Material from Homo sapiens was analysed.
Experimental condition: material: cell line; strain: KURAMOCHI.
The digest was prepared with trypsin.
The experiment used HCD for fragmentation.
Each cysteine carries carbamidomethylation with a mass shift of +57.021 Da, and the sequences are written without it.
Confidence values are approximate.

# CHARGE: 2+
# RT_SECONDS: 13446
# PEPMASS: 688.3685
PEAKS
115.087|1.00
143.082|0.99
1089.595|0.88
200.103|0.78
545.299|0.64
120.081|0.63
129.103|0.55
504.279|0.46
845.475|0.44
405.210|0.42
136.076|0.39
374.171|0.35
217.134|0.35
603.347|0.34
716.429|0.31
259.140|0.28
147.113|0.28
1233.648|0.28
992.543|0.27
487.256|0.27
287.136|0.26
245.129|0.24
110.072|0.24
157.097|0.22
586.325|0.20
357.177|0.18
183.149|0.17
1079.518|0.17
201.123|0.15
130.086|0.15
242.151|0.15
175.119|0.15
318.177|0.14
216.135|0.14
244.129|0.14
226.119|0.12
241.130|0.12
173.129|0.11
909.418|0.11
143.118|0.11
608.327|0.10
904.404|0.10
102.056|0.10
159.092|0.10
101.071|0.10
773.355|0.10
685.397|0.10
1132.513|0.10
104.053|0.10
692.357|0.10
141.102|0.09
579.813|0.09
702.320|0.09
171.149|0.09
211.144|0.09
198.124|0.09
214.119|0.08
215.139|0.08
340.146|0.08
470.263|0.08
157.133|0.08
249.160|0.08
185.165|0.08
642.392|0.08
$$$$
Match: [+43.0058]-VGSPFELVVSGNK
Confidence: firm, 99%
Modifications: carbamylation on the N-terminus | Molecular formula: C61H98N16O20 | Precursor mass error: +5.9 ppm | Bond coverage: 11 of 12 | From protein: CD109 antigen (CD109, Q6YHK3) | Residues: 479-491
Explained peaks: [(102.056, "immonium E"), (115.087, "a1"), (120.081, "immonium F"), (129.103, "y1-H2O"), (130.086, "y1-NH3"), (143.082, "b1"), (147.113, "y1"), (200.103, "b2"), (217.134, "int PF-CO"), (244.129, "y2-NH3"), (245.129, "int PF"), (259.140, "a3"), (287.136, "b3"), (318.177, "y3"), (374.171, "int PFE"), (405.210, "y4"), (487.256, "y5-NH3"), (504.279, "y5"), (545.299, "y10(2+)"), (579.813, "y11-H2O(2+)"), (586.325, "y6-NH3"), (603.347, "y6"), (608.327, "y12-H2O(2+)"), (685.397, "int PFELVV"), (716.429, "y7"), (845.475, "y8"), (992.543, "y9"), (1089.595, "y10"), (1233.648, "y12")]